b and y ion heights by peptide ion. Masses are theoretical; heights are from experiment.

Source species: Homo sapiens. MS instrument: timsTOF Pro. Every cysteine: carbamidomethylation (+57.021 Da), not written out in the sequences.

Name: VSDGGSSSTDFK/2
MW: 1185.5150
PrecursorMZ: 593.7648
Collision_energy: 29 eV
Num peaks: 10
294.181 31 y2
409.208 44 y3
597.288 37 y5
684.320 7 y6
771.352 34 y7
828.373 46 y8
885.395 44 y9
893.348 100 b10
1000.422 62 y10
1087.454 19 y11